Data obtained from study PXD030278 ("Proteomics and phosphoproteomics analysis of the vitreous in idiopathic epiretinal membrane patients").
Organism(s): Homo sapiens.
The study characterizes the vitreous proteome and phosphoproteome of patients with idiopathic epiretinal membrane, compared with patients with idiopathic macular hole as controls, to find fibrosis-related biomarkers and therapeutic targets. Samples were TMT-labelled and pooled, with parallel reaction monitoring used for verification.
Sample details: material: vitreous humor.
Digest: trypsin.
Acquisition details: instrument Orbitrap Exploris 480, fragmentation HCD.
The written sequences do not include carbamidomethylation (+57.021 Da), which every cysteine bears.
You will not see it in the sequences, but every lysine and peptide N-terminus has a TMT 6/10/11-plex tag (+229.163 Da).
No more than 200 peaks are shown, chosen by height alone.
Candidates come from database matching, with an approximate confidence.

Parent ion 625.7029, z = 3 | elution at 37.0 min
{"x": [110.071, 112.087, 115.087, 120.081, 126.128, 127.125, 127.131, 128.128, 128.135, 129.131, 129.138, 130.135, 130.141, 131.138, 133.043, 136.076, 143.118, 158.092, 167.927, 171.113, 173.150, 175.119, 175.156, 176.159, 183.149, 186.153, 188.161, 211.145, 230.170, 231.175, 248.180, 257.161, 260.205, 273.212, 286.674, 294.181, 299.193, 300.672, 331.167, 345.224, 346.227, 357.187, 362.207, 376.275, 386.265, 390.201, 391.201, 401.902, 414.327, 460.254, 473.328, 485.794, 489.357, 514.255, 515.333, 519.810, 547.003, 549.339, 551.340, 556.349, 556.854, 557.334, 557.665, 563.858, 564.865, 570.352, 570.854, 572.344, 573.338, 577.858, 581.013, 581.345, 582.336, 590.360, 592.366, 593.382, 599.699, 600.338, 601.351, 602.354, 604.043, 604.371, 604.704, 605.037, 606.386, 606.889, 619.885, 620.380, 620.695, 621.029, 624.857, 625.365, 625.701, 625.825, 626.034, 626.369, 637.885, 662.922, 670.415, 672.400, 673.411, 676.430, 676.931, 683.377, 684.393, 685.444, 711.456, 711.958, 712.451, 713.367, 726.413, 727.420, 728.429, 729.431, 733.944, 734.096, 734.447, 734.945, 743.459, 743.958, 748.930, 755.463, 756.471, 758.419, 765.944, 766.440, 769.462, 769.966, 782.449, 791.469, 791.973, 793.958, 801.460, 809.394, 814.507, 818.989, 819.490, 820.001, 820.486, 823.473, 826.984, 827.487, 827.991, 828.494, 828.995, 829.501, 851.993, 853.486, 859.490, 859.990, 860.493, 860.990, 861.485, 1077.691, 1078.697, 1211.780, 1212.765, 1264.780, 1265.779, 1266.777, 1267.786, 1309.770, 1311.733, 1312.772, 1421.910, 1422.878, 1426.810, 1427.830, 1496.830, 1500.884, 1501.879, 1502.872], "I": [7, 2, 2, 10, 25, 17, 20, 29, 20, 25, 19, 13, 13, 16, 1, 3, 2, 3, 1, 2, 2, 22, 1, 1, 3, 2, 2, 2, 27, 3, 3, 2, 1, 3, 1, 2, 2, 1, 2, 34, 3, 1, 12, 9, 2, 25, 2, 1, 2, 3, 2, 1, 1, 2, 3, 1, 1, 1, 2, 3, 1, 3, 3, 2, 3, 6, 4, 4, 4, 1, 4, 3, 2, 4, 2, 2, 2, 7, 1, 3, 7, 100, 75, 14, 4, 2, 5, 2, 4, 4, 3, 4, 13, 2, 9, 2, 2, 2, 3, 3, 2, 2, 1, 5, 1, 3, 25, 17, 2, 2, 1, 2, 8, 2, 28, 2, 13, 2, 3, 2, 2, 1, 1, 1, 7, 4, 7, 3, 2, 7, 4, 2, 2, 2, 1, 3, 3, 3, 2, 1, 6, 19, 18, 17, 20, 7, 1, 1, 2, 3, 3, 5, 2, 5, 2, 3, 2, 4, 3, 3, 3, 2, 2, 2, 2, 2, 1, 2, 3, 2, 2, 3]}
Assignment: CPLM(ox)VKVLDAVR
Match confidence: very high
Could also be: none
PTMs: oxidation on M4; Formula: C77[13C]8H149N19[15N]2O21S2; Theoretical neutral mass: 1874.0887 Da; Share of listed intensity explained: 61%; Backbone bonds with an ion: 10 of 11; Residues whose order the peaks leave open: P2-L3
Peaks accounted for: 604.371 (precursor-CH4SO+++), 604.704 (precursor-CH4SO+++ isotope), 345.224 (y3+), 128.128 (reporter ion), 230.170 (intact tag), 129.131 (reporter ion), 126.128 (reporter ion), 390.201 (b1+), 711.456 (y11-CH4SO++), 175.119 (y1+), 128.135 (reporter ion), 127.131 (reporter ion), 129.138 (reporter ion), 711.958 (y11-CH4SO++ isotope), 127.125 (reporter ion), 131.138 (reporter ion), 605.037 (precursor-CH4SO+++ 2nd isotope), 130.135 (reporter ion), 625.701 (precursor+++), 130.141 (reporter ion), 362.207 (a1+), 626.034 (precursor+++ isotope), 765.944 (b9++), 600.338 (b3+), 683.377 (b4-CH4SO+), 573.338 (y5+), 572.344 (a3+), 766.440 (b9++ isotope), 564.865 (y8++), 672.400 (y6+), 556.349 (y8-NH3++), 346.227 (y3+ isotope), 602.354 (b6++), 460.254 (y4+), 743.459 (y11++), 158.092 (y1-NH3+), 685.444 (internal-KVLD), 515.333 (y7++), 231.175 (intact tag isotope), 257.161 (y2-NH3+), 1421.910 (y11-CH4SO+), 626.369 (precursor+++ 2nd isotope), 582.336 (b3-H2O+), 112.087 (R-NH3 immonium), 391.201 (b1+ isotope), 801.460 (b10++), 743.958 (y11++ isotope), 814.507 (internal-PLM(ox)VK), 133.043 (C(cam) immonium), 556.854 (y8-NH3++ isotope)